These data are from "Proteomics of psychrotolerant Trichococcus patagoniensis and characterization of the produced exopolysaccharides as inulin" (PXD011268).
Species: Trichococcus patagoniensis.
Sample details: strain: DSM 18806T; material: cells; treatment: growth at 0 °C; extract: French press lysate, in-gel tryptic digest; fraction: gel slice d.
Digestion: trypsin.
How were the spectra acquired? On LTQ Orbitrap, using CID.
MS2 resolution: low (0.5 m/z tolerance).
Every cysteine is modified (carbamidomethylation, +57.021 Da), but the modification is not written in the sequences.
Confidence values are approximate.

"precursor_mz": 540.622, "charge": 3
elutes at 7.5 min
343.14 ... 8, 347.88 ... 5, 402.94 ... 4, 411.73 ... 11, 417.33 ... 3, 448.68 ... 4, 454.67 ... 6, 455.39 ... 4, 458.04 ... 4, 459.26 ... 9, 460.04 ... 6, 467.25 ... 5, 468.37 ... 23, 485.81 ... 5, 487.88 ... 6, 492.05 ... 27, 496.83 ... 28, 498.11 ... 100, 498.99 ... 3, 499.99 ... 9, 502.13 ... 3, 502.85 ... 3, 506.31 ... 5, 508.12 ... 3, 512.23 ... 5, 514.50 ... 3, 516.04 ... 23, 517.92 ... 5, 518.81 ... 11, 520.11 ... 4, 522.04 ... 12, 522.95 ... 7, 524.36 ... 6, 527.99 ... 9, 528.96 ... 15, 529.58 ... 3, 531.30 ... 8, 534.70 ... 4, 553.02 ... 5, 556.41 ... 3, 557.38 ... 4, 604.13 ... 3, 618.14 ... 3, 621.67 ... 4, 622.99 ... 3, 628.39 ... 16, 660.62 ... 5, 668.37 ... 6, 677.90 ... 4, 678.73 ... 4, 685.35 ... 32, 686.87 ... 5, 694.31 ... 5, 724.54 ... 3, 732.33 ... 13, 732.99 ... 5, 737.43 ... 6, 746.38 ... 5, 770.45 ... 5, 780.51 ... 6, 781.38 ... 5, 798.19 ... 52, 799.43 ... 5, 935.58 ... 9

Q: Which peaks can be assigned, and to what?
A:
343.14	y6++
411.73	y7++
459.26	b8-H2O++
468.37	b8++
492.05	b13+++
496.83	b9++
516.04	b4+
531.30	y4+
628.39	y5+
685.35	y6+
732.33	y13++
798.19	b7+
935.58	b8+

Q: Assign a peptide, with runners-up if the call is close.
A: RPYVPGQHGPNNRK
P(correct): 0.99
Competing matches: n/a

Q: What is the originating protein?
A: Small ribosomal subunit protein uS4 (rpsD, A0A2T5IR70), residues 29 to 42.